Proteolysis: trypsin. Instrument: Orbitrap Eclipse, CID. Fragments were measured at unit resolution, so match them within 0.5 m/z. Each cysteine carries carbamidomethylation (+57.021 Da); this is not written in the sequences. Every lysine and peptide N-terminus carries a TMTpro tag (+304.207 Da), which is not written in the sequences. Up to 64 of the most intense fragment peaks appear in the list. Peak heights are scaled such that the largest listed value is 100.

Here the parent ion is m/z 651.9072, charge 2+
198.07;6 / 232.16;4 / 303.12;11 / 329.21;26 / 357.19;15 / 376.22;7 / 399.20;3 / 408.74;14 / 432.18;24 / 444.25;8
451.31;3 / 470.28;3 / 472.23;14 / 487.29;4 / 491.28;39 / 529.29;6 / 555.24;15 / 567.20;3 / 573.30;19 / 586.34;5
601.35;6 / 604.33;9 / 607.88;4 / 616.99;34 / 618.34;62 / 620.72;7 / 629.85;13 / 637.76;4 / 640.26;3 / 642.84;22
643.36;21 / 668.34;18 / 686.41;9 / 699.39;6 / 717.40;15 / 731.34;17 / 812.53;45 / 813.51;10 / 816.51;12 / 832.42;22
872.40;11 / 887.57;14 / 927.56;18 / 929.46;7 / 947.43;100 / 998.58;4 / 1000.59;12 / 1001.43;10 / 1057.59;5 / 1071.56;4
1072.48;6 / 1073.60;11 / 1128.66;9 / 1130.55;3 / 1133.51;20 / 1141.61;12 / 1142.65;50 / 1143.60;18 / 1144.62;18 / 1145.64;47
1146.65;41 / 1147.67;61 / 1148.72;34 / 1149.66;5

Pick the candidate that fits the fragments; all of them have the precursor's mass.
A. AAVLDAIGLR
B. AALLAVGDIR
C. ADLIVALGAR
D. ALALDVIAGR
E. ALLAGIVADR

It's C: ADLIVALGAR.

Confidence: very high, 99%
Explained peaks:
303.12	y3
487.29	y5
812.53	y8
927.56	y9
376.22	b1
491.28	b2
604.33	b3
717.40	b4
816.51	b5
887.57	b6
1000.59	b7
1057.59	b8
1128.66	b9
399.20	y4-NH3
470.28	y5-NH3
642.84	p-H2O++
813.51	y8 isotope